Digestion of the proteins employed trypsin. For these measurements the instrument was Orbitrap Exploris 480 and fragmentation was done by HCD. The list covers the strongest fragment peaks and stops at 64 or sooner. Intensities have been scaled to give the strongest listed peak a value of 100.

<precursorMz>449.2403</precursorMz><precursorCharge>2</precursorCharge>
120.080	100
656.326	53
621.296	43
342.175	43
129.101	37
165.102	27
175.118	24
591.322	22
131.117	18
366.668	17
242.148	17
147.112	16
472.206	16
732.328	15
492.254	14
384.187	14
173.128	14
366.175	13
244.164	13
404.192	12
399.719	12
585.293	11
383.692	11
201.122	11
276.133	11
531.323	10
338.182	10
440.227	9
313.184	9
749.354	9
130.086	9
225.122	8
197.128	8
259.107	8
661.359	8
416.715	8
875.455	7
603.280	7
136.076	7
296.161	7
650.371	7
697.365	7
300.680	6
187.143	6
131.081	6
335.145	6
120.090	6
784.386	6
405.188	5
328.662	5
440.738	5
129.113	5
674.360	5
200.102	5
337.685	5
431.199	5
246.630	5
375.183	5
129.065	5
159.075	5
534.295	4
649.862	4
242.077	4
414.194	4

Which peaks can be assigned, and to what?
* 129.113 = Imm-R
* 175.118 = y1
* 225.122 = b2-NH3
* 242.148 = b2
* 296.161 = b3-NH3
* 313.184 = b3
* 328.662 = y5++
* 335.145 = y2
* 384.187 = y6-NH3++
* 440.227 = parent-H2O++
* 472.206 = y3
* 585.293 = y4
* 656.326 = y5
* 784.386 = y6

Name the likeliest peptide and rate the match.
LQALHC[Carbamidomethyl]R
Probability: 99%

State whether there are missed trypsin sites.
Missed sites: 0.

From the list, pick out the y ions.
y1, y2, y3, y4, y5 and y6.

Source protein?
Ubiquitin carboxyl-terminal hydrolase 7 (math-33, N1NTJ2), residues 1001 to 1007.

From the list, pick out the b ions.
b2 and b3.